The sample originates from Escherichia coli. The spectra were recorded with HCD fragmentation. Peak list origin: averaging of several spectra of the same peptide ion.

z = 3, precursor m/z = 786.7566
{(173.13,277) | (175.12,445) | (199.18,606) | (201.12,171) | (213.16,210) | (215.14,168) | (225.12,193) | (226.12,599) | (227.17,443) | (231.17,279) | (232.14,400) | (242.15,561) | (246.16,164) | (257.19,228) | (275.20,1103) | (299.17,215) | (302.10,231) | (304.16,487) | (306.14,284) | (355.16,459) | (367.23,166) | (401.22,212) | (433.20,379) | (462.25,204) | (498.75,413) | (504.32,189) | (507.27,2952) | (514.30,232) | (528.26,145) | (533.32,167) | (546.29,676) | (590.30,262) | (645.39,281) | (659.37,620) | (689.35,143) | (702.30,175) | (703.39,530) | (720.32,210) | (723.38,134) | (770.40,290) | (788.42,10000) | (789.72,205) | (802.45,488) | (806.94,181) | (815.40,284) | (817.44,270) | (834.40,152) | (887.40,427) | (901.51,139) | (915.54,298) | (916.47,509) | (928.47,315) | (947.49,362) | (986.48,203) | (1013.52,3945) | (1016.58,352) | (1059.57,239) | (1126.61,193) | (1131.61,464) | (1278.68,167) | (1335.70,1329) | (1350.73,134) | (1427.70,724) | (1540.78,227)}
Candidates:
1) SAKILSAFIGDEIPQEILEER 99%
Formula: C105H172N26O35 | Theoretical neutral mass: 2357.2478 Da | Intensity explained: 66% | Bond coverage: 11 of 20 | From protein: Threonine synthase (thrC, P00934) | Residues: 55-75 | Stretches of unproven order: S1-F8, G10-E12
Assignments: 788.42 (y6); 1013.52 (y8); 507.27 (y8++); 1427.70 (y12); 546.29 (y4); 659.37 (y5); 199.18 (int IL-CO); 226.12 (int PQ); 916.47 (y7); 304.16 (y2); 355.16 (int PQE); 175.12 (y1); 227.17 (int IL); 498.75 (y8-NH3++); 433.20 (y3); 770.40 (y6-H2O); 306.14 (int SAF); 173.13 (int LS-CO); 302.10 (int GDE); 1540.78 (y13); 1126.61 (y9); 201.12 (int LS)